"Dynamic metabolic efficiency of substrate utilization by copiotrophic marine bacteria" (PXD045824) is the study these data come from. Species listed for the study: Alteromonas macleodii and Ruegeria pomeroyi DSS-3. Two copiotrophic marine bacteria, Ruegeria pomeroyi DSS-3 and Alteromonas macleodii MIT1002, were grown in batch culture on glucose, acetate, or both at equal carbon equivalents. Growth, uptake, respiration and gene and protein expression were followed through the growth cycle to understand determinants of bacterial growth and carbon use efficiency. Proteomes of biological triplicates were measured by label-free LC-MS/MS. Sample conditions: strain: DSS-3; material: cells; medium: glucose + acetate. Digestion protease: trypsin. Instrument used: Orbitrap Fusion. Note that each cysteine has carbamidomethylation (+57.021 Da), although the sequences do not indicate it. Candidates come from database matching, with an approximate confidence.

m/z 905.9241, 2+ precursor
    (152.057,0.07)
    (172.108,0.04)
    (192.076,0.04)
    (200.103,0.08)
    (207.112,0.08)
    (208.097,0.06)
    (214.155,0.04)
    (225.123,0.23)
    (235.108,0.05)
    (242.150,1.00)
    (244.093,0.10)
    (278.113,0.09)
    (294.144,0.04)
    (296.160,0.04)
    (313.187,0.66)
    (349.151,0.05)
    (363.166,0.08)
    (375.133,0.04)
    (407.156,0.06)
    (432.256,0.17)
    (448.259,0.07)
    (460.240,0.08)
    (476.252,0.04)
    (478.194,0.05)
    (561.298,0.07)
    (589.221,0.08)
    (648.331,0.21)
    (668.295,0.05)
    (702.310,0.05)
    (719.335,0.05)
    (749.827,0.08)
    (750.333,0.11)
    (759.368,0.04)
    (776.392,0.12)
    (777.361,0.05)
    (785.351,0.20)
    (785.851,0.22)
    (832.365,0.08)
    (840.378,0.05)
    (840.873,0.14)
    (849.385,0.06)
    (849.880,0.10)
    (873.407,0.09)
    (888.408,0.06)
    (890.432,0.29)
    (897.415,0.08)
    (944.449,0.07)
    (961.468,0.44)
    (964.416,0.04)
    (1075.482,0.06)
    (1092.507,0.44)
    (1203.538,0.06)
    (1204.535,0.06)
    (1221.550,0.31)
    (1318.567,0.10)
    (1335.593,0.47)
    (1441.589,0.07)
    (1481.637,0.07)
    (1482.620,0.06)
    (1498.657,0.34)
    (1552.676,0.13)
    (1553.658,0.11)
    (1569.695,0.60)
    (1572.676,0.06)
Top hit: IQAYNEMANQSEREK
P(correct): 99%
Mods: none | Molecular formula: C74H119N23O28S | Calculated monoisotopic mass: 1809.8316 Da | Precursor error: +1.2 ppm | Share of listed intensity explained: 90% | Bond coverage: 12 of 14 | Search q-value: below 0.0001 | Protein's organism: Ruegeria pomeroyi | Order not fixed by the main ion series: R13-K15
Fragment matches:
432.256 → y(3)
561.298 → y(4)
648.331 → y(5)
776.392 → y(6)
890.432 → y(7)
961.468 → y(8)
1092.507 → y(9)
1221.550 → y(10)
1335.593 → y(11)
668.295 → y(11)++
1498.657 → y(12)
749.827 → y(12)++
1569.695 → y(13)
785.351 → y(13)++
849.385 → y(14)++
242.150 → b(2)
313.187 → b(3)
476.252 → b(4)
719.335 → b(6)
759.368 → y(6)-NH3
873.407 → y(7)-NH3
944.449 → y(8)-NH3
1075.482 → y(9)-NH3
1203.538 → y(10)-H2O
1204.535 → y(10)-NH3
1318.567 → y(11)-NH3
1481.637 → y(12)-NH3
1552.676 → y(13)-NH3
840.378 → y(14)-H2O++
840.873 → y(14)-NH3++
225.123 → b(2)-NH3
296.160 → b(3)-NH3
702.310 → b(6)-NH3
832.365 → b(7)-H2O
214.155 → a(2)
897.415 → parent-NH3++
172.108 → int QA-CO
200.103 → int QA
207.112 → int AY-CO
235.108 → int AY
244.093 → int NE
278.113 → int YN
349.151 → int AYN
363.166 → int QAY
375.133 → int NEM
407.156 → int YNE
478.194 → int AYNE
750.333 → y(12)++ iso1
785.851 → y(13)++ iso1
849.880 → y(14)++ iso1